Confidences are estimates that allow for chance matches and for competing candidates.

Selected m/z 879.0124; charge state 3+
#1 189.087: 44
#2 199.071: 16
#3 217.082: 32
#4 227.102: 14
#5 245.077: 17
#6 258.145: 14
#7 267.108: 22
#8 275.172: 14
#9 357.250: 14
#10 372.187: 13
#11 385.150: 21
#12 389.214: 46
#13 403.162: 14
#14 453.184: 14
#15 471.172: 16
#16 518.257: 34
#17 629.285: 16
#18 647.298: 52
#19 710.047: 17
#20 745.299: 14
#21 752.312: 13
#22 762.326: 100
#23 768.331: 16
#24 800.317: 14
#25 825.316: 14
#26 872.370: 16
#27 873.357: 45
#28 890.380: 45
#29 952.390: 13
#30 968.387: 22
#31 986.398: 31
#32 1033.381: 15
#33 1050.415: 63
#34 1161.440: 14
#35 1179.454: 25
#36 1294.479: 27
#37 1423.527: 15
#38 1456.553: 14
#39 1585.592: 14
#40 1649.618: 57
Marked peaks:
mz,ion
275.17,y2 +QK
389.21,y3 +N
518.26,y4 +E
647.30,y5 +E
762.33,y6 +D
890.38,y7 +Q
1050.42,y8 +C[+57.0215]
1179.45,y9 +E
1294.48,y10 +D
1423.53,y11 +E
1649.62,y13 +PE
825.32,y13++
217.08,b2 +DT
403.16,b3 +W
768.33,b6 +VEH
986.40,b7 +W[+31.9898]
1456.55,b11
1585.59,b12 +E
258.15,y2-NH3
372.19,y3-NH3
629.29,y5-H2O
745.30,y6-NH3
872.37,y7-H2O
873.36,y7-NH3
1033.38,y8-NH3
1161.44,y9-H2O
199.07,b2-H2O
385.15,b3-H2O
968.39,b7-H2O
189.09,a2
227.10,PE internal
245.08,ED internal
267.11,EH internal
471.17,PEED internal
Rank 1: DTWVEHW[+31.9898]PEEDEC[+57.0215]QDEENQK - 85%; or another sequence or form - 15%
PTMs: dioxidation on W7 and carbamidomethylation on C13; Molecular formula: C109H151N29O46S; Precursor error: +2.5 ppm; Cleavages seen: 14 of 19; Protein match: Complement C3 (C3, P01024); Protein positions: 1625-1644; Stretches of unproven order: D1-T2, V4-H6, P8-E9, Q19-K20

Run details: The sample analysed here came from Homo sapiens. Conditions of this sample: material: depleted plasma; treatment: adalimumab; clinical group: axial spondyloarthritis, non-responder. The digesting enzyme was trypsin. For these measurements the instrument was Q Exactive HF.